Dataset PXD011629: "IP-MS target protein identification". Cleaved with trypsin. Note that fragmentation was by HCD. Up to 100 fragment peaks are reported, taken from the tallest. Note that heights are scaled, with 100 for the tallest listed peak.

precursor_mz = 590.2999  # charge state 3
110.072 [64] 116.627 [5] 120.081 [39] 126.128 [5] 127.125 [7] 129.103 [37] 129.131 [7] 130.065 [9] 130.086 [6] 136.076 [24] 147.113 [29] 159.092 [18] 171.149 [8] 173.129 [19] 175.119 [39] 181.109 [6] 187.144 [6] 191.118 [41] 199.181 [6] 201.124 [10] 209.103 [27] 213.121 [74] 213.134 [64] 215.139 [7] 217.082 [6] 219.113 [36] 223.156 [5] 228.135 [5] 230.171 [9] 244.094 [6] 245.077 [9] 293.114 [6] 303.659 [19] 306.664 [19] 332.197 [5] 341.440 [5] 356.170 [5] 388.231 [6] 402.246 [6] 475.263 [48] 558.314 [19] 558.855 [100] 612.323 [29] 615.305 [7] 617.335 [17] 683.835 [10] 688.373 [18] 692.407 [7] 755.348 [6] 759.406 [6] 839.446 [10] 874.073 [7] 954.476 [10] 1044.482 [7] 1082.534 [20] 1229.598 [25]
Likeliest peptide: AFIAHFQDNLHSVNR
Chance of being right: 99%
Modified residues: none
Formula: C79H117N25O22
Theoretical neutral mass: 1767.8805 Da
Mass error: -1.5 ppm
Explained intensity: 40%
Neutral mass: 1767.878 Da
Matched peaks: 175.119 = y1 | 388.231 = y3 | 475.263 = y4 | 612.323 = y5 | 306.664 = y5 2+ | 839.446 = y7 | 954.476 = y8 | 1082.534 = y9 | 1229.598 = y10 | 615.305 = y10 2+ | 683.835 = y11 2+ | 219.113 = b2 | 332.197 = b3 | 1044.482 = b9 | 191.118 = a2 | 356.170 = internal AHF | 110.072 = Imm-H | 120.081 = Imm-F